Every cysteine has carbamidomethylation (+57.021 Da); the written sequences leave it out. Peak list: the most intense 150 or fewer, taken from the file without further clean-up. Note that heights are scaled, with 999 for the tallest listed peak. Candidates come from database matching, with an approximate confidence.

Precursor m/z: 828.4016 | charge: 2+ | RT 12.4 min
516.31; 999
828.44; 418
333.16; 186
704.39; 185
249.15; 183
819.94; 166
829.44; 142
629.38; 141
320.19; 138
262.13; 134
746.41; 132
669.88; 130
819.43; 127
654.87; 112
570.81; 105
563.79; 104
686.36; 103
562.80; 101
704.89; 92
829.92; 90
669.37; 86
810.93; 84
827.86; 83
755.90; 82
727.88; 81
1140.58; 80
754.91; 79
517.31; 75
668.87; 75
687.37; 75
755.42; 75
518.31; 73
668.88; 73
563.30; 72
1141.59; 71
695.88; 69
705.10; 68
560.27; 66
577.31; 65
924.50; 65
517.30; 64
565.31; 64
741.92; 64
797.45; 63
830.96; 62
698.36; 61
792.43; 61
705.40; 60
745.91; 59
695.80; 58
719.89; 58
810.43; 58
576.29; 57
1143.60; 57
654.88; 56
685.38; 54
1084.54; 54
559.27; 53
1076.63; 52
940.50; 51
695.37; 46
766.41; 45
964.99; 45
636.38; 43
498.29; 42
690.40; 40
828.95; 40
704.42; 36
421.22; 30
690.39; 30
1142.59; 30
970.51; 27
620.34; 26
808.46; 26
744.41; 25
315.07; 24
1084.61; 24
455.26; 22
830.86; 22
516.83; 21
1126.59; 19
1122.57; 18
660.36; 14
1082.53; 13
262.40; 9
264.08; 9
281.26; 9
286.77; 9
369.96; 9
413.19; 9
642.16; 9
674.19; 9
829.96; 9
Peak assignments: y2 +TE 249.15 | y3 +A 320.19 | y5 +PV 516.31 | y6 +I 629.38 | y7 +D 744.41 | y9 +PE 970.51 | b2 +M[Oxidation]N 262.13 | b3 +A 333.16 | b6 +PQK 686.36 | b10 1140.58 | b10 2+ 570.81 | b13 2+ +PVA 704.39 | y5-H2O 498.29 | b3-H2O 315.07 | b4-NH3 413.19 | b6-NH3 669.37 | b7-NH3 766.41 | b10-H2O 1122.57 | prec-H2O 2+ 819.43 | b10 isotope 1141.59
Candidate: M[Oxidation]NAPQKPEDIPVATE
ID confidence: 99%
Cleavages seen: 8 of 14; Protein: Flavoprotein-like protein YCP4 (YCP4, P25349); Protein positions: 50-64; Species: Saccharomyces cerevisiae; Observed mass: 1654.789 Da; Residues whose order the peaks leave open: M1-N2, P4-K6, P7-E8, P11-V12, T14-E15

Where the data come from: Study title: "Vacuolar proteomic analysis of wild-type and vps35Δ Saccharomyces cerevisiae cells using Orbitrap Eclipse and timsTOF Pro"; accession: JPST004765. Organism of origin: Saccharomyces cerevisiae. Experimental condition: strain: BY4741; material: isolated vacuoles; genotype: wild type; time: stationary phase. The peptides result from digestion with trypsin. Expect fragment mass errors of up to 0.5 m/z.